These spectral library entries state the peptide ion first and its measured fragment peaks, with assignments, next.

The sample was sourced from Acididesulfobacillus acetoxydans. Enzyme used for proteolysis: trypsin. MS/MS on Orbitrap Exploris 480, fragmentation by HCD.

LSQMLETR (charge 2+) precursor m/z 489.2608
1007.479;3.1
1002.551;6.5
901.503;29.3
883.495;5.5
874.416;10.0
864.429;89.0 [y7]
847.410;10.8 [y7-NH3]
846.418;12.1 [y7-H2O]
829.392;4.3
804.446;7.6
777.397;62.4 [y6]
760.372;20.0 [y6-NH3]
759.384;4.3 [y6-H2O]
747.426;4.4
720.369;3.5
684.366;5.7
675.359;8.8
666.356;3.6
660.398;5.7
649.336;100.0 [y5]
618.816;6.9
589.364;7.0
566.297;9.1
561.306;6.7
541.265;3.4
518.296;56.0 [y4]
467.227;7.9
465.247;3.2
460.316;8.8
451.256;6.9
449.219;3.2
437.256;2.9
424.202;5.8 [y7-NH3++]
405.211;28.8 [y3]
387.200;4.7 [y3-H2O]
380.197;36.3 [y6-H2O++]
366.177;5.9
361.244;7.1
356.164;2.8
354.143;7.3
347.141;4.7 [int SQM]
336.132;4.0
329.184;7.4 [b3]
311.173;13.2 [b3-H2O]
276.168;37.2 [y2]
259.143;2.8 [y2-NH3]
253.094;12.3
248.162;11.2
239.115;6.2
216.099;14.6 [int SQ]
213.161;3.3
201.124;18.8 [b2]
185.166;11.7
183.114;4.3 [b2-H2O]
175.120;10.5 [y1]
173.129;27.0 [a2]
167.084;3.0
155.119;5.7
147.114;7.9
129.103;9.9
110.072;6.4
105.066;6.2
102.056;3.3 [imm E]
101.071;36.8 [imm Q]
Reliability: 99%